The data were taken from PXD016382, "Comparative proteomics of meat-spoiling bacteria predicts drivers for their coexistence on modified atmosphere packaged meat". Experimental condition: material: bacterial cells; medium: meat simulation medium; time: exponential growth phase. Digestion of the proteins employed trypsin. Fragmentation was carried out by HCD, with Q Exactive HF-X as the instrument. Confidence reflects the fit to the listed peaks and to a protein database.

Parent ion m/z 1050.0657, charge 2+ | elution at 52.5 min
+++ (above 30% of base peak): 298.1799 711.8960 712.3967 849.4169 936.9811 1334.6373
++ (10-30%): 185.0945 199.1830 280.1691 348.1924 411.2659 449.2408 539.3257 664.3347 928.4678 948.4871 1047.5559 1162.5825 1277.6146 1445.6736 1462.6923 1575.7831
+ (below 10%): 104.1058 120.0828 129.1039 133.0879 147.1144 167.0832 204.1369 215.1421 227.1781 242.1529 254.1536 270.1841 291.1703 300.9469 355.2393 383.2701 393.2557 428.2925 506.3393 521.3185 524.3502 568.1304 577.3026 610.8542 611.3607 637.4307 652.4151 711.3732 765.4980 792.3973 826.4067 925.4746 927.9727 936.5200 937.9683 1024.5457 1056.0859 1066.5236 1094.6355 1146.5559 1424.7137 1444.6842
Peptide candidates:
1. LIPSILQGN(+0.98)DVVGQSQTGSGK: 99%
Theoretical neutral mass: 2098.0906 Da; Error: +12.5 ppm; Matched intensity: 68%; Cleavages seen: 18 of 20; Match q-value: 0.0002
Peak annotations: 936.98: y19^2 | 1334.64: y14 | 849.42: y9 | 298.18: IPS internal | 280.17: IPS-18 internal | 411.27: b4 | 539.33: PSILQ internal | 1575.78: y16 | 948.49: y10 | 199.18: a2 | 664.33: y7 | 1462.69: y15 | 928.47: y19-17^2 | 449.24: y5 | 185.09: PS internal | 1445.67: y15-17 | 1277.61: y13 | 1162.58: y12 | 1047.56: y11 | 348.19: y4 | 383.27: a4 | 227.18: b2 | 524.35: b5 | 927.97: y19-18^2 | 506.34: b5-18 | 393.26: b4-18 | 167.08: PS-18 internal | 204.14: y2 | 129.10: y1-18 | 147.11: y1 | 291.17: y3 | 577.30: y6 | 242.15: LQ internal | 637.43: b6 | 765.50: b7 | 792.40: y8 | 1444.68: y15-18 | 355.24: ILQ internal